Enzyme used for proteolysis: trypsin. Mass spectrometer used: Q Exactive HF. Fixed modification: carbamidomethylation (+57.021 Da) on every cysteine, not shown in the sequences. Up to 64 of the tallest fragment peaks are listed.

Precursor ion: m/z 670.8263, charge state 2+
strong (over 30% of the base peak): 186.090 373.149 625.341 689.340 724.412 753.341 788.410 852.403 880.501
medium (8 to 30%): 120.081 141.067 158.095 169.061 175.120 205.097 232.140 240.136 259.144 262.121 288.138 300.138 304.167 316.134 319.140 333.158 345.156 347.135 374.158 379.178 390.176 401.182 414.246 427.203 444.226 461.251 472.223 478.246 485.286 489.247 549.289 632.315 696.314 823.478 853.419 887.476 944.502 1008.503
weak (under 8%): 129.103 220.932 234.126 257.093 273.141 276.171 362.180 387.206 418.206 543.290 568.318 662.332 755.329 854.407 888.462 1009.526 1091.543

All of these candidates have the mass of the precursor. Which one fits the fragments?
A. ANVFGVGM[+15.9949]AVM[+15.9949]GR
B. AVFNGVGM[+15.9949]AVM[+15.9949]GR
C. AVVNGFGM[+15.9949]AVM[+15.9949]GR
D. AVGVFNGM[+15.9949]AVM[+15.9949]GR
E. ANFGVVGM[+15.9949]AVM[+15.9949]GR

E, sequence ANFGVVGM[+15.9949]AVM[+15.9949]GR. The b and y ion matches total 10 for A, 9 for B, 7 for C, 7 for D and 13 for E.

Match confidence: 0.99
Fragment matches:
  689.340 y7-CH4SO+
  788.410 y8-CH4SO+
  186.090 b2+
  373.149 b4-NH3+
  753.341 y7+
  852.403 y8+
  944.502 y10-CH4SO+
  120.081 Imm-F
  390.176 b4+
  304.167 int(FGV)
  472.223 b5-NH3+
  169.061 b2-NH3+
  319.140 int(NFG)
  232.140 y2+
  887.476 y9-CH4SO+
  549.289 y5+
  158.095 a2+
  489.247 b5+
  461.251 a5+
  485.286 y5-CH4SO+
  333.158 b3+
  379.178 y3+
  175.120 y1+
  1008.503 y10+
  696.314 y6+
  414.246 y4-CH4SO+
  478.246 y4+
  316.134 b3-NH3+